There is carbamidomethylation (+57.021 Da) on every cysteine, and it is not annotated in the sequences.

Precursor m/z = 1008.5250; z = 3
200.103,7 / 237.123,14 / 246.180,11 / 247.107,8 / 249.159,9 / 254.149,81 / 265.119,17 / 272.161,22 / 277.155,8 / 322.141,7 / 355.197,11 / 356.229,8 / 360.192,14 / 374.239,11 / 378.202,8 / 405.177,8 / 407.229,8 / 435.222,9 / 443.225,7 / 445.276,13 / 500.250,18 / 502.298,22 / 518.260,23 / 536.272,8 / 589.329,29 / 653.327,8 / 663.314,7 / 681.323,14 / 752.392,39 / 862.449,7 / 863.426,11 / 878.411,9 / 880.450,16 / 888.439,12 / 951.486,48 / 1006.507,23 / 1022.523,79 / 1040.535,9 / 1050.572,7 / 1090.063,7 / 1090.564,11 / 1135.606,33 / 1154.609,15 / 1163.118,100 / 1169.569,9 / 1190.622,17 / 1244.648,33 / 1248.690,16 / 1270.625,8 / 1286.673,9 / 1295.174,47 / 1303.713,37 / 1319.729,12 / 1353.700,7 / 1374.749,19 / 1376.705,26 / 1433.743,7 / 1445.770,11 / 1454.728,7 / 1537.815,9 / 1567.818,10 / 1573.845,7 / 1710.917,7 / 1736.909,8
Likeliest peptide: GTLYTYPENFRAYKALIAAQYSGAQVK
Chance of being right: 99%
Modified residues: none; Monoisotopic mass: 3022.5553 Da; Precursor mass error: -0.7 ppm; Bonds covered: 16 of 26; Protein's organism: Drosophila melanogaster
Fragment ions: 1163.118 is y21++; 254.149 is b3-H2O+; 1022.523 is y10+; 951.486 is y9+; 1295.174 is y23++; 752.392 is y7+; 1135.606 is y11+; 1244.648 is y22++; 589.329 is y6+; 1376.705 is y24++; 518.260 is b5-H2O+; 502.298 is y5+; 272.161 is b3+; 265.119 is int. YT; 1248.690 is y12+; 880.450 is y8+; 1154.609 is y21-NH3++; 681.323 is b6-H2O+; 360.192 is int. TLY-H2O; 237.123 is int. YT-CO; 445.276 is y4+; 888.439 is b15++; 1319.729 is y13+; 863.426 is y8-NH3+; 374.239 is y3+; 246.180 is y2+; 249.159 is int. LY-CO; 435.222 is b4+; 378.202 is int. TLY; 356.229 is y3-H2O+; 247.107 is int. YT-H2O; 536.272 is b5+; 407.229 is a4+; 277.155 is int. LY; 200.103 is int. AQ; 663.314 is b11-NH3++

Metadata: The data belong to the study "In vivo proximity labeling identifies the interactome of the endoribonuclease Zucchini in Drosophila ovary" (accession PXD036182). Taxonomy: Drosophila melanogaster. The proteins had been digested by trypsin. Acquired on Orbitrap Eclipse with HCD.